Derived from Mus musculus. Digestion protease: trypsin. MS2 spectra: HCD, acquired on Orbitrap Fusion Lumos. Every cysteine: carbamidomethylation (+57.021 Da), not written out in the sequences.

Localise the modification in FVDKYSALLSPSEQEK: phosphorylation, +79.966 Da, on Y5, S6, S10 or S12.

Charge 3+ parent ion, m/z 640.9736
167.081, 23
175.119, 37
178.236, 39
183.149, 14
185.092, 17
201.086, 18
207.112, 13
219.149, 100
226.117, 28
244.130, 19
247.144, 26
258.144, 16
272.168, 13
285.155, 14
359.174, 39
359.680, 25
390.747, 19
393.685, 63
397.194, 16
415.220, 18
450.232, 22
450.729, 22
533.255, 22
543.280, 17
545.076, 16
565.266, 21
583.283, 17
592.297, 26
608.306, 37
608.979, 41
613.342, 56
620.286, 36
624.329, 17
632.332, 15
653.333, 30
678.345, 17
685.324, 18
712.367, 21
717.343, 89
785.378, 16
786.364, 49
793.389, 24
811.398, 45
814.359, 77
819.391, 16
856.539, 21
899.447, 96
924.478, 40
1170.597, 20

What is seen for y6^2+ at 359.174, y5 at 620.286 and y6 at 717.343 fits S10 and does not fit S12. ion(s): b7 at 811.398 and b8 at 924.478 | fits: S10 | does not fit: S6. Supporting ion data: b5 at 653.333, b7 at 811.398 and b8 at 924.478. Fit: S10, not Y5. The modification is located at S10, i.e. FVDKYSALLS[Phospho]PSEQEK.

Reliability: secure, 99%
Marked peaks: PS-H2O internal 167.081 | PS internal 185.092 | a2 219.149 | DK internal 244.130 | b2 247.144 | y2-H2O 258.144 | y6^2+ 359.174 | y7-H3PO4^2+ 393.685 | b7-H2O^2+ 397.194 | y8-H3PO4^2+ 450.232 | y8-H3PO4^2+ M+1 450.729 | y4 533.255 | precursor-H3PO4^3+ 608.306 | y5 620.286 | b5 653.333 | y6 717.343 | y7-H3PO4 786.364 | b7-H2O 793.389 | b7 811.398 | y8-H3PO4 899.447 | b8 924.478 | y11-H3PO4 1170.597